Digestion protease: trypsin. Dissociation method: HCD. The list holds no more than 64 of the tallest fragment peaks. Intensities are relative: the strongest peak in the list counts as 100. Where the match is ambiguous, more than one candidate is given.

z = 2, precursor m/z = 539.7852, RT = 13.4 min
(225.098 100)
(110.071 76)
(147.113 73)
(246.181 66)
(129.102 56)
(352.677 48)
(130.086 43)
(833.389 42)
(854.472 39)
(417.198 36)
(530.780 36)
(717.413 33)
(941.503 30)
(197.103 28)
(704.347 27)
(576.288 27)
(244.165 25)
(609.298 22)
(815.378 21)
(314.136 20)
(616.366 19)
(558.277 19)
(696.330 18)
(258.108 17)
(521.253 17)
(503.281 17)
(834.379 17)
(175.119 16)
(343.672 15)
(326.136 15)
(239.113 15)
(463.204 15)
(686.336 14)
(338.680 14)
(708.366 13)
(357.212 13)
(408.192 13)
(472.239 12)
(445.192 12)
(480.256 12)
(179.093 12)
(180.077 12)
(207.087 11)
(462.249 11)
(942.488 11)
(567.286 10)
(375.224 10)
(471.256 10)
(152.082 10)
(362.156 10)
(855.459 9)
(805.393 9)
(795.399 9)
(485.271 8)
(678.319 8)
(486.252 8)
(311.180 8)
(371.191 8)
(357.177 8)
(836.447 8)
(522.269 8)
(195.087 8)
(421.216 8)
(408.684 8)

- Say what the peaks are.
  147.113	y1 +K
246.181	y2 +V
375.224	y3 +E
503.281	y4 +Q
616.366	y5 +L
717.413	y6 +T
854.472	y7 +H
941.503	y8 +S
471.256	y8^2+
225.098	b2 +HS
362.156	b3 +H
463.204	b4 +T
576.288	b5 +L
704.347	b6 +Q
352.677	b6^2+
833.389	b7 +E
417.198	b7^2+
129.102	y1-H2O
130.086	y1-NH3
357.212	y3-H2O
485.271	y4-H2O
486.252	y4-NH3
462.249	y8-H2O^2+
207.087	b2-H2O
445.192	b4-H2O
558.277	b5-H2O
686.336	b6-H2O
343.672	b6-H2O^2+
815.378	b7-H2O
408.192	b7-H2O^2+
408.684	b7-NH3^2+
197.103	a2
805.393	a7
530.780	p-H2O^2+
239.113	int(HT)
258.108	int(QE)
357.177	int(QEV)
371.191	int(LQE)
472.239	int(TLQE)
480.256	int(HTLQ)
110.071	H immonium

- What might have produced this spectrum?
  HSHTLQEVK
How sure: 99%

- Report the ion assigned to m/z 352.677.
  Ion b6^2+ is the peak at m/z 352.677: the first 6 residues (HSHTLQ), charge 2+.

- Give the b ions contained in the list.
  b2, b3, b4, b5, b6 and b7.